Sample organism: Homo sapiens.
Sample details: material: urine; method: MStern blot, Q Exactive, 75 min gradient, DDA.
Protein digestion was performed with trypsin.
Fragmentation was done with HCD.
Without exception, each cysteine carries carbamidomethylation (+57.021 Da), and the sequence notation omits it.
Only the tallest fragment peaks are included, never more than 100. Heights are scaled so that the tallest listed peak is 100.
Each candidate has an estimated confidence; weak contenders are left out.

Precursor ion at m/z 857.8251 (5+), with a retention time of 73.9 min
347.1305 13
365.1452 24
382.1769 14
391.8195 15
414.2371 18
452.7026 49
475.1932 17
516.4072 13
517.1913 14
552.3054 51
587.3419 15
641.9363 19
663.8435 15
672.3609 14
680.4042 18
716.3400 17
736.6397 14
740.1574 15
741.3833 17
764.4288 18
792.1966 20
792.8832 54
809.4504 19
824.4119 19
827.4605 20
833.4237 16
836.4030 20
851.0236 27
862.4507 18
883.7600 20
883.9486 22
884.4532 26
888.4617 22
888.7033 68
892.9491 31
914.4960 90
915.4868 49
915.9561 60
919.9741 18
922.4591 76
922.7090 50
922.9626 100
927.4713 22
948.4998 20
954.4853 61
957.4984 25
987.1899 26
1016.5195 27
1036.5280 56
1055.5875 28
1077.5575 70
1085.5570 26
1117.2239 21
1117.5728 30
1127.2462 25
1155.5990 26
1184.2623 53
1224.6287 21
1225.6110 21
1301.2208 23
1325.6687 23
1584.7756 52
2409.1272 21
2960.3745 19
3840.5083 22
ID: YNSQNQSNNQFVLYRITEATKTVGSDTFYSFKYEIK via the M+1 peak
Probability: 85%
Other candidates: none found
Modified residues: none
Matched intensity: 31%
Bonds covered: 11 of 35
Protein: Kininogen-1 (KNG1, P01042)
Protein positions: 44-79
Organism: Homo sapiens
Order taken from the database: Y1-S3, Q4-F11, V12-K21, T22-V23, G24-D26, Y33-K36
Fragment matches: b3-H2O (347.1305), b3 (365.1452), y6²⁺ (414.2371), b4-H2O (475.1932), y4 (552.3054), y5 (680.4042), y13²⁺ (792.8832), y6-H2O (809.4504), y6 (827.4605), y14-H2O²⁺ (833.4237), y15-H2O²⁺ (883.9486), y15-H2O²⁺ M+1 (884.4532), y15²⁺ (892.9491), y7 (914.4960), y25³⁺ (987.1899), y8 (1077.5575), y9 (1224.6287), y10 (1325.6687), y13 (1584.7756)